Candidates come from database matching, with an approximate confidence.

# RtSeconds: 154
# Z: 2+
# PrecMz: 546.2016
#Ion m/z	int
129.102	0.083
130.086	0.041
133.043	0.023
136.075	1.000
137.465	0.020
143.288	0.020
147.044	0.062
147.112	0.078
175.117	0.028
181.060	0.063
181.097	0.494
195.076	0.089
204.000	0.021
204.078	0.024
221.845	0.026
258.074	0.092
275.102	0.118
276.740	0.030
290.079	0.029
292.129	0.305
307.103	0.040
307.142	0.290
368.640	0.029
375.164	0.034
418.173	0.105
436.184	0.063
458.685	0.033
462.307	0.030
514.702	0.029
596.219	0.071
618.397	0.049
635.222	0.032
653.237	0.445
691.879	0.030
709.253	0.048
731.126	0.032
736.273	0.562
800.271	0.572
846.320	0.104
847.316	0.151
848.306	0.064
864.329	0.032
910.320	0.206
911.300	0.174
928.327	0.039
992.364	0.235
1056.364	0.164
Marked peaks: 147.112 (y1 +K) | 307.142 (y2 +C[Carbamidomethyl]) | 436.184 (y3 +E) | 596.219 (y4 +C[Carbamidomethyl]) | 653.237 (y5 +G) | 800.271 (y6 +M[Oxidation]) | 928.327 (y7 +Q) | 292.129 (b2 +YQ) | 129.102 (y1-H2O) | 130.086 (y1-NH3) | 418.173 (y3-H2O) | 635.222 (y5-H2O) | 736.273 (y6-CH4SO) | 864.329 (y7-CH4SO) | 910.320 (y7-H2O) | 911.300 (y7-NH3) | 275.102 (b2-NH3) | 375.164 (b3-CH4SO) | 290.079 (internal C[Carbamidomethyl]E) | 133.043 (C(cam) immonium) | 136.075 (Y immonium)
Best candidate: YQM[Oxidation]GC[Carbamidomethyl]EC[Carbamidomethyl]K
Match probability: 0.99
Formula: C42H66N12O16S3; Monoisotopic mass: 1090.3882 Da; Mass error: +0.4 ppm; Intensity explained: 68%

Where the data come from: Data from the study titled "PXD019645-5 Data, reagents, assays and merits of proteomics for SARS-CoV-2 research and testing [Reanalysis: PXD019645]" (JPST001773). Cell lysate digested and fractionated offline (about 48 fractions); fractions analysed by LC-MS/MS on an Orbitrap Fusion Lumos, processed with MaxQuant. The peptides result from digestion with trypsin. The mass spectrometer was Orbitrap Fusion Lumos.